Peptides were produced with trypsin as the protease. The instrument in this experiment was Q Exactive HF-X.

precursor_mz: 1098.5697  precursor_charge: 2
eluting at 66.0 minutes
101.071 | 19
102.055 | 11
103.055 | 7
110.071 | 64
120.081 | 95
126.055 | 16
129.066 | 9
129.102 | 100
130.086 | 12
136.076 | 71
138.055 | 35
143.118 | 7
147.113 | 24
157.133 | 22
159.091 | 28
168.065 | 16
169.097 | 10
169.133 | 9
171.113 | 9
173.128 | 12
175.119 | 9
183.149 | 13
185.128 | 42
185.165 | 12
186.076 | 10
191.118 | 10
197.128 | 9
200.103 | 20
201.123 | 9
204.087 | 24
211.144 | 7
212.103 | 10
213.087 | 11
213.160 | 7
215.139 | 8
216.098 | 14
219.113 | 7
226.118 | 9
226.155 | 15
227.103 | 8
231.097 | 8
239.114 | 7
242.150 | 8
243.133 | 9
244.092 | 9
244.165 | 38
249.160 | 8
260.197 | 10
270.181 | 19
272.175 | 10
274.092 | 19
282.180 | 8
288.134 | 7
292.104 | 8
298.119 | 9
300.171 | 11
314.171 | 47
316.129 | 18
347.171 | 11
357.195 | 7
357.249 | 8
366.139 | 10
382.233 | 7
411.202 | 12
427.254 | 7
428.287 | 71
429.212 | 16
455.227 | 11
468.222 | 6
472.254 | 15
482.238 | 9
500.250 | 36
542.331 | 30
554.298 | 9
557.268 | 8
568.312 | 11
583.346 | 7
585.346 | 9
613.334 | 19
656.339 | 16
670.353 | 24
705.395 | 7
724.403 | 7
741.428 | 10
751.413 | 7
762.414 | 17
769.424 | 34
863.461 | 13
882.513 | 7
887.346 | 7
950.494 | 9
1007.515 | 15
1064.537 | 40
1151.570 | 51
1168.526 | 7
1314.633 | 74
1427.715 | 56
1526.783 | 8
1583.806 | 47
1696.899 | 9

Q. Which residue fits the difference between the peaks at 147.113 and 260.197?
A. With a residue mass of 113.084, leucine or isoleucine (L/I) matches the gap of 113.084.

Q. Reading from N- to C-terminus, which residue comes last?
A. Lysine (K)

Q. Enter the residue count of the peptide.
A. Residue count: 21.

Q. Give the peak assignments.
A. 147.113: y1, 260.197: y2, 428.287: y4, 542.331: y5, 705.395: y6, 762.414: y7, 863.461: y8, 950.494: y9, 1007.515: y10, 1064.537: y11, 1151.570: y12, 1314.633: y13, 1427.715: y14, 1526.783: y15, 1583.806: y16, 1696.899: y17, 185.128: b2, 314.171: b3, 500.250: b4, 613.334: b5, 670.353: b6, 769.424: b7, 882.513: b8, 129.102: y1-H2O, 130.086: y1-NH3, 482.238: b4-H2O, 751.413: b7-H2O, 157.133: a2, 472.254: a4, 741.428: a7, 143.118: internal LG-CO, 169.097: internal PA, 171.113: internal LG, 185.165: internal VI-CO, 212.103: internal NP, 213.160: internal VI, 215.139: internal LE-CO, 243.133: internal LE, 270.181: internal LGV, 272.175: internal WL-CO, 282.180: internal PAL, 288.134: internal EW-CO, 298.119: internal EW-H2O, 300.171: internal WL, 316.129: internal EW, 357.195: internal WLG, 411.202: internal LEW-H2O, 429.212: internal LEW, 102.055: imm. E, 136.076: imm. Y, 159.091: imm. W

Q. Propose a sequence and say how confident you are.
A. ALEWLGVIYSGGSTGYNPALK, 0.99